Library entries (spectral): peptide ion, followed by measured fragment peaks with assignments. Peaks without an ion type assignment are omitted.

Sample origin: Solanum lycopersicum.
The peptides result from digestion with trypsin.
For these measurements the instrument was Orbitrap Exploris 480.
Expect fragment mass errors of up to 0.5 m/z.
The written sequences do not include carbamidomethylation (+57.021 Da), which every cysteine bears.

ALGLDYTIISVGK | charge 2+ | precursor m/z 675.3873
[129.07,10](y1-H2O) [136.07,17](Y immonium) [157.11,100](a2) [185.11,43](b2)
[187.14,13](y2-NH3) [204.11,30](y2) [242.09,50](b3) [286.21,15](y3-NH3)
[303.15,20](y3) [327.20,19](a4) [390.26,39](y4) [503.34,42](y5)
[504.29,10](y5 13C) [616.38,16](y6) [717.42,27](y7) [718.33,10](y7 13C)
[880.48,24](y8) [995.55,50](y9) [1165.62,34](y11) [1166.61,21](y11 13C)
Confidence in the match: almost certain

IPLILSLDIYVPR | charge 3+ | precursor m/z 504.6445
[136.08,39](Y immonium) [175.15,25](y1) [183.08,17](a2) [211.14,36](b2)
[255.13,32](y2-NH3) [272.12,46](y2) [296.22,7](a3) [324.21,54](b3)
[354.12,7](y3-NH3) [371.23,36](y3) [372.20,6](y3 13C) [409.33,20](a4)
[437.35,35](b4) [534.30,100](y4) [535.25,23](y4 13C) [550.44,10](b5)
[619.40,14](b6-H2O) [637.41,8](b6) [647.41,25](y5) [762.39,25](y6)
[865.51,22](b8) [866.47,7](b8 13C)
Confidence in the match: almost certain